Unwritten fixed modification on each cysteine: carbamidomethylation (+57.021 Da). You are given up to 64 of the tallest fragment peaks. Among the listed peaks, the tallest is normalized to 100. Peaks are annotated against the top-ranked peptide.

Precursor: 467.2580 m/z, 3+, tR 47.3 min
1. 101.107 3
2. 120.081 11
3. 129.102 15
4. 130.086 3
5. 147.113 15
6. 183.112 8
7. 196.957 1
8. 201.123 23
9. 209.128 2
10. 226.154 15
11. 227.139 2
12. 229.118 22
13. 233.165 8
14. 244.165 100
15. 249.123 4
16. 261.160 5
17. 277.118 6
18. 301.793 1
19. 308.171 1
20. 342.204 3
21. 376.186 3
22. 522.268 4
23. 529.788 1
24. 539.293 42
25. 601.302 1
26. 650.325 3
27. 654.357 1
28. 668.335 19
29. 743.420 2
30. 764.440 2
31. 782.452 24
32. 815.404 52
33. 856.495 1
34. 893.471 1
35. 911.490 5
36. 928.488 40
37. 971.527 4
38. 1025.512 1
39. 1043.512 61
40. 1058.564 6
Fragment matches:
147.113 y1+ +K
244.165 y2+ +P
782.452 y7+
911.490 y8+ +E
1058.564 y9+ +F
529.788 y9++
229.118 b2+ +ID
342.204 b3+ +I
129.102 y1-H2O+
130.086 y1-NH3+
226.154 y2-H2O+
227.139 y2-NH3+
764.440 y7-H2O+
201.123 a2+
233.165 internal IF-CO
249.123 internal FE-CO
261.160 internal IF
277.118 internal FE
376.186 internal DIF
539.293 internal PARVD
101.107 immonium K
120.081 immonium F
Leading candidate: IDIFEPARVDPK [secure, 99%]
Theoretical neutral mass: 1398.7507 Da
Precursor mass error: +1.0 ppm
Cleavages seen: 6 of 11
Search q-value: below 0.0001
Neutral mass: 1398.752 Da

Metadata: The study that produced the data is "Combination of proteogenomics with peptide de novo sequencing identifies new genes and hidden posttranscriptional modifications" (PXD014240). organism=Sordaria macrospora. Experimental condition: strain: R19027 (wild type); genotype: wild type; genome: PRJNA391581; material: mycelium; time: 7 days; medium: BMM liquid medium; method: trypsin digestion, pH 8. enzyme=trypsin.